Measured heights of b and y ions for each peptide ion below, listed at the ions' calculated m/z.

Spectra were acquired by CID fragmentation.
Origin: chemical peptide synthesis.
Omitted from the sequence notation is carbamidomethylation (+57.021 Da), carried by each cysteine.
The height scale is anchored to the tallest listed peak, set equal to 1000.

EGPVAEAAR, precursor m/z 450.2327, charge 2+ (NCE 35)
175.119 (100) "y1"
246.156 (130) "y2"
317.193 (440) "y3"
357.201 (350) "y7++"
383.193 (30) "b4"
385.711 (20) "y8++"
446.236 (80) "y4"
517.273 (1000) "y5"
583.272 (10) "b6"
616.341 (20) "y6"
713.394 (20) "y7"

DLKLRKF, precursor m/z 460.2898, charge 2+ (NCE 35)
166.086 (10) "y1"
229.118 (20) "b2"
294.181 (30) "y2"
346.234 (280) "y5++"
377.750 (300) "b6++"
402.776 (1000) "y6++"
450.282 (60) "y3"
470.297 (20) "b4"
563.366 (230) "y4"
626.398 (30) "b5"
691.461 (110) "y5"
754.493 (10) "b6"

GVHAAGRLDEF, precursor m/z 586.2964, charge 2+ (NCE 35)
294.156 (130) "b3"
295.129 (30) "y2"
365.193 (110) "b4"
436.230 (90) "b5"
439.236 (80) "b9++"
439.722 (50) "y8++"
493.252 (20) "b6"
503.757 (490) "b10++"
508.251 (1000) "y9++"
523.240 (10) "y4"
557.786 (20) "y10++"
649.353 (30) "b7"
679.341 (20) "y5"
736.362 (190) "y6"
762.437 (40) "b8"
807.400 (310) "y7"
877.464 (60) "b9"
878.437 (410) "y8"
1006.506 (30) "b10"
1015.496 (20) "y9"

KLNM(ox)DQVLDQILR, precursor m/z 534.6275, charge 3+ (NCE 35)
175.119 (90) "y1"
242.186 (30) "b2"
265.176 (20) "y4++"
288.203 (280) "y2"
322.690 (110) "y5++"
356.229 (20) "b3"
373.679 (130) "b6++"
379.232 (480) "y6++"
401.287 (220) "y3"
423.213 (520) "b7++"
428.766 (80) "y7++"
479.755 (570) "b8++"
492.795 (10) "y8++"
503.265 (30) "b4"
529.346 (100) "y4"
550.309 (20) "y9++"
601.298 (130) "b10++"
618.292 (40) "b5"
644.373 (1000) "y5"
657.840 (500) "b11++"
680.848 (20) "y11++"
714.382 (360) "b12++"
746.350 (290) "b6"
757.457 (580) "y6"
845.419 (530) "b7"
856.525 (60) "y7"
958.503 (80) "b8"
1073.530 (20) "b9"

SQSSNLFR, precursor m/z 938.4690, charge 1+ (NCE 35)
303.130 (200) "b3"
322.187 (213) "y2"
390.162 (80) "b4"
435.271 (667) "y3"
504.205 (467) "b5"
549.314 (573) "y4"
617.289 (1000) "b6"
636.346 (626) "y5"
723.378 (800) "y6"
764.357 (453) "b7"
851.437 (187) "y7"

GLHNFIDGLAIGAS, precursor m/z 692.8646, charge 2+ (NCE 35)
234.108 (58) "y3"
347.193 (198) "y4"
399.201 (12) "b7++"
418.230 (198) "y5"
422.215 (12) "b4"
484.253 (47) "b9++"
519.772 (488) "b10++"
531.314 (35) "y6"
569.283 (279) "b5"
576.314 (395) "b11++"
588.335 (628) "y7"
604.825 (523) "b12++"
607.812 (116) "y12++"
640.343 (907) "b13++"
664.354 (500) "y13++"
682.367 (105) "b6"
703.362 (47) "y8"
797.394 (209) "b7"
816.446 (81) "y9"
854.416 (35) "b8"
963.515 (23) "y10"
967.500 (546) "b9"
1038.537 (1000) "b10"
1077.557 (23) "y11"
1151.621 (686) "b11"
1208.642 (81) "b12"
1214.616 (35) "y12"

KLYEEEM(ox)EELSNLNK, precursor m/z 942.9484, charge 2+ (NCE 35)
374.240 (182) "y3"
405.250 (91) "b3"
488.283 (455) "y4"
534.292 (182) "b4"
575.315 (1000) "y5"
663.335 (273) "b5"
688.399 (818) "y6"
792.377 (455) "b6"
812.874 (455) "b13++"
817.441 (545) "y7"
822.359 (182) "y13++"
869.896 (182) "b14++"
878.901 (91) "y14++"
1068.455 (364) "b8"
1093.519 (545) "y9"
1197.498 (727) "b9"
1222.562 (545) "y10"
1310.582 (818) "b10"
1351.605 (636) "y11"
1397.614 (364) "b11"
1480.647 (364) "y12"
1511.657 (273) "b12"
1624.741 (364) "b13"
1643.710 (455) "y13"
1738.784 (182) "b14"
1756.795 (182) "y14"

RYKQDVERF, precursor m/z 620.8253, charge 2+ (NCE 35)
320.172 (20) "b2"
322.187 (196) "y2"
448.267 (39) "b3"
451.230 (39) "y3"
538.286 (333) "b8++"
542.775 (59) "y8++"
550.298 (1000) "y4"
576.325 (78) "b4"
665.325 (59) "y5"
691.352 (980) "b5"
790.421 (39) "b6"
793.384 (59) "y6"
919.463 (235) "b7"
921.479 (59) "y7"
1084.542 (98) "y8"

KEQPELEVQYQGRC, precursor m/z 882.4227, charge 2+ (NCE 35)
258.145 (20) "b2"
335.150 (20) "y2"
386.203 (110) "b3"
392.171 (130) "y3"
520.230 (120) "y4"
541.280 (10) "b9++"
576.777 (20) "y9++"
612.299 (60) "b5"
683.293 (320) "y5"
686.841 (30) "b11++"
689.825 (190) "y11++"
725.383 (100) "b6"
753.854 (50) "y12++"
793.402 (430) "b13++"
811.352 (390) "y6"
818.375 (110) "y13++"
854.425 (180) "b7"
910.420 (440) "y7"
953.494 (130) "b8"
1039.463 (340) "y8"
1081.552 (100) "b9"
1152.547 (230) "y9"
1244.616 (60) "b10"
1281.589 (60) "y10"
1372.674 (60) "b11"
1378.642 (1000) "y11"
1429.696 (10) "b12"
1506.701 (80) "y12"
1635.743 (70) "y13"

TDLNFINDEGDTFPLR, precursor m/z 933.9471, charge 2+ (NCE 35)
330.166 (20) "b3"
385.256 (450) "y3"
444.209 (50) "b4"
532.324 (240) "y4"
591.277 (180) "b5"
633.372 (240) "y5"
704.361 (160) "b6"
712.346 (20) "y12++"
748.399 (90) "y6"
769.368 (80) "y13++"
805.420 (340) "y7"
818.404 (60) "b7"
825.910 (150) "y14++"
1049.490 (280) "y9"
1062.474 (70) "b9"
1119.495 (30) "b10"
1163.533 (1000) "y10"
1234.522 (90) "b11"
1276.617 (580) "y11"
1335.570 (100) "b12"
1423.685 (210) "y12"
1482.638 (210) "b13"
1537.728 (50) "y13"
1692.775 (30) "b15"